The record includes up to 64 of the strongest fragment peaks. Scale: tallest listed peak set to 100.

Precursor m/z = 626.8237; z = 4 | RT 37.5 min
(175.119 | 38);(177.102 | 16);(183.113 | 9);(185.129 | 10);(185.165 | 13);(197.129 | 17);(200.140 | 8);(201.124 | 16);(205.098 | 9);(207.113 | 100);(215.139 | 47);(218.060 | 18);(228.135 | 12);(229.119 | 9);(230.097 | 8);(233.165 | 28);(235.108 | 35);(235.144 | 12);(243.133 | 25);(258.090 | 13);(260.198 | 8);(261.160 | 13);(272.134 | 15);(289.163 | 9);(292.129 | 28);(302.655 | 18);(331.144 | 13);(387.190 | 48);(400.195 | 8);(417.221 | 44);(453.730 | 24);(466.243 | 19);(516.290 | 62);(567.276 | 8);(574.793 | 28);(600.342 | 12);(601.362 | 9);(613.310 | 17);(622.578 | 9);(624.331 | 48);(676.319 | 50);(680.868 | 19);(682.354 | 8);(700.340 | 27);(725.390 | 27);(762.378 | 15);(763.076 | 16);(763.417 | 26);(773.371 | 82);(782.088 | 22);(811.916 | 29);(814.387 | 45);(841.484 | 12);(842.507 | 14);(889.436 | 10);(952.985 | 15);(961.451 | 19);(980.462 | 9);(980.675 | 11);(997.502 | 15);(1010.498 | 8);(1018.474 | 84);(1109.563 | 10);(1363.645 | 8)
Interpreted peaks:
ion	m/z
y1	175.119
y7²⁺	453.730
y9²⁺	574.793
y10²⁺	624.331
y11²⁺	680.868
y16²⁺	952.985
y18³⁺	725.390
y19³⁺	763.076
y20³⁺	782.088
b2	218.060
b3	331.144
b9	997.502
y7-NH3	889.436
y8-NH3	1018.474
b9-NH3	980.462
precursor-NH3⁴⁺	622.578
y19³⁺ isotope	763.417
Best candidate: C[Carbamidomethyl]GILRPGENFLVLEGQEFNRR
Match confidence: 98%
Runners-up: none found
PTMs: carbamidomethylation on C1 | Molecular formula: C109H174N34O32S | Error: -3.9 ppm | Matched intensity: 29% | Bonds covered: 10 of 20 | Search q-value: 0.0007 | Protein: Calcium-transporting ATPase (EmuJ_001191500, A0A068XUQ1) | Organism: Echinococcus multilocularis | Neutral mass: 2503.266 Da | Order not fixed by the main ion series: L4-R5, P6-N9, L13-E14, G15-R20
Probable second peptide in the scan: ELINDEKWVKEVFTPC[Carbamidomethyl]VQNR, 4+, precursor 626.82. Ions: b2 243.133, y2 289.163, y3 417.221, y4 516.290, y5 676.319, y6 773.371

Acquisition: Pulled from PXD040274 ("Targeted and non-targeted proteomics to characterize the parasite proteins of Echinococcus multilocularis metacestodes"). Sample organism: Echinococcus multilocularis. Protein digestion was performed with trypsin. Spectra were acquired by HCD fragmentation.